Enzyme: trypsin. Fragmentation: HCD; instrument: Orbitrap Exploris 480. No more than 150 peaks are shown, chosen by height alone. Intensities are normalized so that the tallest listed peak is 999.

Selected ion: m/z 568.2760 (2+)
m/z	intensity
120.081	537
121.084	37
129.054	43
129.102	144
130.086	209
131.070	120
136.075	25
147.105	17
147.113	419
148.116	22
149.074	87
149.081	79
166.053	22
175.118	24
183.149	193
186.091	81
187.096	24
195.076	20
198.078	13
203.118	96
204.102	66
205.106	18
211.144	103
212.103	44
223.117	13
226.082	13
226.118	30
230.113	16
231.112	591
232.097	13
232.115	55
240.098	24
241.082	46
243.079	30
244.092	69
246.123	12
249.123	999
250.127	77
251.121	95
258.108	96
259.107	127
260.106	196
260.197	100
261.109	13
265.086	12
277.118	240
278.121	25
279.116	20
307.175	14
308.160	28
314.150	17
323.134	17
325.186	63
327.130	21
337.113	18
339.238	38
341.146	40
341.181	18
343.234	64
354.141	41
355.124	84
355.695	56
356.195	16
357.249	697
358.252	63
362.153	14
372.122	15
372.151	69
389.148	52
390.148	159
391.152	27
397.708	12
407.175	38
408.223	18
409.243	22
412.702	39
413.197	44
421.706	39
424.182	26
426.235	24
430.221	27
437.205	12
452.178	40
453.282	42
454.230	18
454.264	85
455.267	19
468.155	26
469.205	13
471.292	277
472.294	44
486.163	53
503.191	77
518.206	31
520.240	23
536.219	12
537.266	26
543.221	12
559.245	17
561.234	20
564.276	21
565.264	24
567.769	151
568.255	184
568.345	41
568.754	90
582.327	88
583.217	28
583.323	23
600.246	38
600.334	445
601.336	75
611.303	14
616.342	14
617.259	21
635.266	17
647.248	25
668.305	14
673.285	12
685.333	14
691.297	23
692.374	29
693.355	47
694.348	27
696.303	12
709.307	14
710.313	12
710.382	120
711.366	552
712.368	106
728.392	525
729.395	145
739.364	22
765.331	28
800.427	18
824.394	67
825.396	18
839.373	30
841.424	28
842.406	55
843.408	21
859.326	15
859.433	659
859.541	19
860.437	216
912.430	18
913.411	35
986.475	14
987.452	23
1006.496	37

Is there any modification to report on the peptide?
Modifications to report: none.

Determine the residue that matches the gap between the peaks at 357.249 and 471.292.
Here the gap is 114.043, a match for asparagine (N) with its residue mass of 114.043.

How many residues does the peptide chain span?
9 amino acid residues.

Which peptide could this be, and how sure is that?
EFMQENPIK (99%)

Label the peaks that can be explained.
147.113 [y1]; 260.197 [y2]; 357.249 [y3]; 471.292 [y4]; 600.334 [y5]; 728.392 [y6]; 859.433 [y7]; 430.221 [y7²⁺]; 1006.496 [y8]; 277.118 [b2]; 536.219 [b4]; 129.102 [y1-H2O]; 130.086 [y1-NH3]; 339.238 [y3-H2O]; 453.282 [y4-H2O]; 454.264 [y4-NH3]; 582.327 [y5-H2O]; 710.382 [y6-H2O]; 711.366 [y6-NH3]; 355.695 [y6-H2O²⁺]; 841.424 [y7-H2O]; 842.406 [y7-NH3]; 421.706 [y7-NH3²⁺]; 259.107 [b2-H2O]; 390.148 [b3-H2O]; 518.206 [b4-H2O]; 647.248 [b5-H2O]; 859.326 [b7-NH3]; 249.123 [a2]; 183.149 [int(PI-CO)]; 211.144 [int(PI)]; 212.103 [int(NP)]; 226.082 [int(EN-H2O)]; 230.113 [int(QE-CO)]; 240.098 [int(QE-H2O)]; 244.092 [int(EN)]; 251.121 [int(FM-CO)]; 258.108 [int(QE)]; 260.106 [int(MQ)]; 279.116 [int(FM)]; 323.134 [int(ENP-H2O)]; 325.186 [int(NPI)]; 341.146 [int(ENP)]; 354.141 [int(QEN-H2O)]; 372.151 [int(QEN)]; 389.148 [int(MQE)]; 407.175 [int(FMQ)]; 454.230 [int(ENPI)]; 469.205 [int(QENP)]; 503.191 [int(MQEN)]; 120.081 [Imm-F]; 121.084 [Imm-F 13C]; 148.116 [y1 13C]; 250.127 [a2 13C]; 261.109 [int(MQ) 13C]; 278.121 [b2 13C]; 356.195 [y6-H2O²⁺ 13C]; 358.252 [y3 13C]; 391.152 [b3-H2O 13C]; 455.267 [y4-NH3 13C]; 472.294 [y4 13C]; 601.336 [y5 13C]; 712.368 [y6-NH3 13C]; 729.395 [y6 13C]; 843.408 [y7-NH3 13C]; 860.437 [y7 13C]